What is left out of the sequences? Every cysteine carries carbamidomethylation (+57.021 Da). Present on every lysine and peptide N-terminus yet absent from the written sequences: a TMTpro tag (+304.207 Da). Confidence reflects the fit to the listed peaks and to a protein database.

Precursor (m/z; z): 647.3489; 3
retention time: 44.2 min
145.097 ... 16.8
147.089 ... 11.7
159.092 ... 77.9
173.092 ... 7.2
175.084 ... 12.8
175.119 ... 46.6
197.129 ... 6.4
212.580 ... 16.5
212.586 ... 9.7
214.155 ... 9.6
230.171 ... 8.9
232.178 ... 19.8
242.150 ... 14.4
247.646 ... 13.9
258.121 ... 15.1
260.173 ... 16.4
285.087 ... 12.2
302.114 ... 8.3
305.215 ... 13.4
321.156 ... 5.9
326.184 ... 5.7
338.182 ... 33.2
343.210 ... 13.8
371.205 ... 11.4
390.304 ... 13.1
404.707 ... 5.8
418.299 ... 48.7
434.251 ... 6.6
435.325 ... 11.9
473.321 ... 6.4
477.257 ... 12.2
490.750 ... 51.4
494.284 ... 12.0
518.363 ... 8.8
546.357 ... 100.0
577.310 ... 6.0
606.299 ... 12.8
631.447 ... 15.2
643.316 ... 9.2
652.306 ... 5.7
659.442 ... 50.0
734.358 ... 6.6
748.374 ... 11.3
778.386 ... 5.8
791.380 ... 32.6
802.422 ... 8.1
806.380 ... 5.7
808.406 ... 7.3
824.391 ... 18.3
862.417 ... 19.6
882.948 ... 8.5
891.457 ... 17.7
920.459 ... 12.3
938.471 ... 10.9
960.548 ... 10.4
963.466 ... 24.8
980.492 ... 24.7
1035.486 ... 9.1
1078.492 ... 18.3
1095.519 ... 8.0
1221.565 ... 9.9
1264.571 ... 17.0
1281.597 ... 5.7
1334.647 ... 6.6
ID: LQIWDTAGQERYR (confidence 75%); LQLWDTAGQERYR (confidence 25%)
The sequence fits with Ile and with Leu.
Observed mass: 1939.025 Da
Interpreted peaks (top candidate):
| m/z | ion |
|---|---|
| 145.097 | int(TA-CO) |
| 159.092 | imm W |
| 173.092 | int(TA) |
| 175.119 | y1 |
| 214.155 | int(QI-CO) |
| 242.150 | int(QI) |
| 247.646 | y3++ |
| 302.114 | int(WD) |
| 305.215 | tag ion |
| 321.156 | y2-NH3 |
| 338.182 | y2 |
| 390.304 | a1 |
| 404.707 | y6++ |
| 418.299 | b1 |
| 477.257 | y3-NH3 |
| 490.750 | y8++ |
| 494.284 | y3 |
| 518.363 | a2 |
| 546.357 | b2 |
| 606.299 | y4-NH3 |
| 631.447 | a3 |
| 659.442 | b3 |
| 734.358 | y5-NH3 |
| 791.380 | y6-NH3 |
| 808.406 | y6 |
| 862.417 | y7-NH3 |
| 960.548 | b5 |
| 963.466 | y8-NH3 |
| 980.492 | y8 |
| 1078.492 | y9-NH3 |
| 1095.519 | y9 |
| 1264.571 | y10-NH3 |
| 1281.597 | y10 |

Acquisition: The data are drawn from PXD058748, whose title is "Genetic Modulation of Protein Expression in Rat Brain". In terms of species, the sample is from Rattus norvegicus. Conditions of this sample: material: whole brain. Digestion was done with trypsin. MS/MS on Orbitrap Fusion, fragmentation by HCD.